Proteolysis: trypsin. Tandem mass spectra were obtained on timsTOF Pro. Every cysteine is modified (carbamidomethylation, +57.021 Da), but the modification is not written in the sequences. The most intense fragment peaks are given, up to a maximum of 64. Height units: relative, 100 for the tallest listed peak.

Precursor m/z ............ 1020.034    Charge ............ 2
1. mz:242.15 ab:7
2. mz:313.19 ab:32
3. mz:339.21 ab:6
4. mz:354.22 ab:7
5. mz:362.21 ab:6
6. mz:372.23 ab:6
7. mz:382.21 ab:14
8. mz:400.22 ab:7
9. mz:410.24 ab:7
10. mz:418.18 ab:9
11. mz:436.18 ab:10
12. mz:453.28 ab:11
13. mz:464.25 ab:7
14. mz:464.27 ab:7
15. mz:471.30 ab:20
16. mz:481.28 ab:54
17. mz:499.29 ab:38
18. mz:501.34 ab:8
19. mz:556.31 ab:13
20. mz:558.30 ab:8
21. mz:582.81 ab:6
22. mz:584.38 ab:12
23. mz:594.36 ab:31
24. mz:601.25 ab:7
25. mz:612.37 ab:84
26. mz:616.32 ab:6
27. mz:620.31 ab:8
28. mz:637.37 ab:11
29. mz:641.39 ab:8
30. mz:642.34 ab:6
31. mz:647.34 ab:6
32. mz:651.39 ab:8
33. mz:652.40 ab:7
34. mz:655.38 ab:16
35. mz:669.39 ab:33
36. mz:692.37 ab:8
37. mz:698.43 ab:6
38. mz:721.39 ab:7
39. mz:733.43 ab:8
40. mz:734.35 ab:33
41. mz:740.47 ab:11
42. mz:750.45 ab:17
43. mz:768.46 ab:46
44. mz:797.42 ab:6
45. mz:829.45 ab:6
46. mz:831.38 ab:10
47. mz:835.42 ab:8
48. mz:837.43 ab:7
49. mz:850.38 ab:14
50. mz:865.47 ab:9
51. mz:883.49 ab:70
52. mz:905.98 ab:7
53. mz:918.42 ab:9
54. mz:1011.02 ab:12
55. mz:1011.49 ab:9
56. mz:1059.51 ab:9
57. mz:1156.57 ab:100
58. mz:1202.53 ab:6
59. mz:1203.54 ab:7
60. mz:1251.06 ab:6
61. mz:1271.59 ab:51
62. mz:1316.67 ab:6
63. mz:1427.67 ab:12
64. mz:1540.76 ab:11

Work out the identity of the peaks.
- 242.15: b2
- 313.19: b3
- 372.23: a4
- 382.21: b4-H2O
- 400.22: b4
- 418.18: y3-H2O
- 436.18: y3
- 471.30: a5
- 481.28: b5-H2O
- 499.29: b5
- 584.38: a6
- 594.36: b6-H2O
- 612.37: b6
- 620.31: y5
- 641.39: a7
- 651.39: b7-H2O
- 669.39: b7
- 734.35: y7
- 740.47: a8
- 750.45: b8-H2O
- 768.46: b8
- 831.38: y8-H2O
- 865.47: b9-H2O
- 883.49: b9
- 1011.02: precursor-H2O++
- 1059.51: y10
- 1156.57: y11
- 1271.59: y12
- 1427.67: y14
- 1540.76: y15

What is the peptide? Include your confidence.
LQASVIGVDPPLDGGAIECK
ID confidence: 0.99
Next best: -

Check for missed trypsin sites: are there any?
Count: 0.

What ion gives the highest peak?
m/z 1156.57 corresponds to y11, i.e. the last 11 residues (PPLDGGAIECK), charge 1+.

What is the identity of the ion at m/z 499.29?
The ion b5 accounts for m/z 499.29: the first 5 residues (LQASV), charge 1+.